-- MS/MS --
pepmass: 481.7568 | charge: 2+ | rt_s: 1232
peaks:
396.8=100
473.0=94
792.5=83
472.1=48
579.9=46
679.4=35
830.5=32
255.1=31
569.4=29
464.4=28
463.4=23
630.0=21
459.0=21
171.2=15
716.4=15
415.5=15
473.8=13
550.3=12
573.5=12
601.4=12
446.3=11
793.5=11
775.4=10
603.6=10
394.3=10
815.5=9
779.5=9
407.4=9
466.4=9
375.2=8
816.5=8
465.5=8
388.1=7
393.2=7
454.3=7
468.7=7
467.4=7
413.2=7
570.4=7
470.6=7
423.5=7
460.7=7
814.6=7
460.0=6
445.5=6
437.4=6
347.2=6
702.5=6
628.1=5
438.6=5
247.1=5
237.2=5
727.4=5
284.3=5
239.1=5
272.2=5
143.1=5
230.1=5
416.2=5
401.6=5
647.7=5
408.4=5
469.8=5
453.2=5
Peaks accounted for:
y6++ 396.8
parent-H2O++ 473.0
y6+ 792.5
y5+ 679.4
b7+ 830.5
b5+ 569.4
b2+ 171.2
b6+ 716.4
y4+ 550.3
y7++ 446.3
y6+ isotope 793.5
y6-NH3+ 775.4
y3+ 394.3
b4+ 413.2
b5+ isotope 570.4
y2+ 247.1
b3+ 284.3
a2+ 143.1
y2-NH3+ 230.1
Assignment: AVIERFNN [0.99]
Theoretical neutral mass: 961.4981 Da; Matched intensity: 50%; Bonds covered: 7 of 7; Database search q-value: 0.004; Protein match: Small ribosomal subunit protein bS6 (rpsF, P21468); Precursor neutral mass: 961.499 Da; Order not shown by the fragments: none

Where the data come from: The sample was obtained from Bacillus subtilis subsp. subtilis str. 168. Sample details: strain: 168 trp+; material: cells (intracellular proteins); extract: Lys-C digest; method: LTQ Orbitrap Elite, CID. Fragmented by CID. Fragments were measured at unit resolution, so match them within 0.5 m/z.